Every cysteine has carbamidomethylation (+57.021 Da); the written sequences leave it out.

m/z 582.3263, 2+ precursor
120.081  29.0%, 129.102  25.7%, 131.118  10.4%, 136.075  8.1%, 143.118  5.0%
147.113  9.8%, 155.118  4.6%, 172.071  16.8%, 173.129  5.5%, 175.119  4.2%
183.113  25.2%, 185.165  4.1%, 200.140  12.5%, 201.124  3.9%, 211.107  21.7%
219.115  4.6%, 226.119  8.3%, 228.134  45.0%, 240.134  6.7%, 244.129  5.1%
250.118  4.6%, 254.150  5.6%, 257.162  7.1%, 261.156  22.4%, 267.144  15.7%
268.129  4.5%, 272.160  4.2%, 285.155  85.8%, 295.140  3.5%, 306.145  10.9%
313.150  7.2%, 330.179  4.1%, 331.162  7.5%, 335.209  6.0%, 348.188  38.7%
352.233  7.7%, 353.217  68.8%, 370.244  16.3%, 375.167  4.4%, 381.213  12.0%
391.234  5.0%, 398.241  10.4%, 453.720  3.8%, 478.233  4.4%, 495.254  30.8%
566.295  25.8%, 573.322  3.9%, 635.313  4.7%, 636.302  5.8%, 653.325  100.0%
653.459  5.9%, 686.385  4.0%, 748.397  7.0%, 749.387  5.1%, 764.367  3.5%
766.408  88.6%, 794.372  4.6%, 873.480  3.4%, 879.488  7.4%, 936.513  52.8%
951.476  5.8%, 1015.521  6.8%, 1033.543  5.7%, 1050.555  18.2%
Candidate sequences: {"LNGLISAFSNK": "99%"}
Formula: C52H86N14O16 | Error: +2.9 ppm | Matched intensity: 79% | Bond coverage: 10 of 10 | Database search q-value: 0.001 | Source protein: Peroxidase (OLEA9_A024386, A0A8S0U4X4) | Specificity: one end was not made by the enzyme | Order not fixed by the main ion series: none
Peak identities: 653.325 [y6], 766.408 [y7], 285.155 [b3], 936.513 [y9], 228.134 [b2], 348.188 [y3], 495.254 [y4], 120.081 [immonium F], 566.295 [y5], 129.102 [y1-H2O], 183.113 [int(IS-H2O)], 261.156 [y2], 211.107 [b2-NH3], 1050.555 [y10], 172.071 [int(NG)], 370.244 [a4], 267.144 [b3-H2O], 200.140 [a2], 381.213 [b4-NH3], 306.145 [int(SAF)], 398.241 [b4], 147.113 [y1], 331.162 [y3-NH3], 879.488 [y8], 257.162 [a3], 748.397 [y7-H2O], 636.302 [y6-NH3], 254.150 [int(ISA-H2O)], 173.129 [int(IS-CO)], 244.129 [y2-NH3], 749.387 [y7-NH3], 635.313 [y6-H2O], 268.129 [b3-NH3], 478.233 [y4-NH3], 272.160 [int(ISA)], 330.179 [y3-H2O], 573.322 [prec-H2O 2+], 201.124 [int(IS)]

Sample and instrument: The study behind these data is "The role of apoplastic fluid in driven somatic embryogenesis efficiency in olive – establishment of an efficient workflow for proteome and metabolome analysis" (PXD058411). Species sampled: Olea europaea subsp. europaea. The study develops a workflow to analyse proteins and metabolites secreted by olive embryogenic cultures into their liquid conditioned medium, to explore factors affecting somatic embryogenesis competence. Secreted proteins were concentrated by lyophilization, precipitated, and identified by LC-MS/MS, while metabolites were profiled by NMR against fresh control medium. Digestion of the proteins employed trypsin. Instrument: Orbitrap Exploris 240.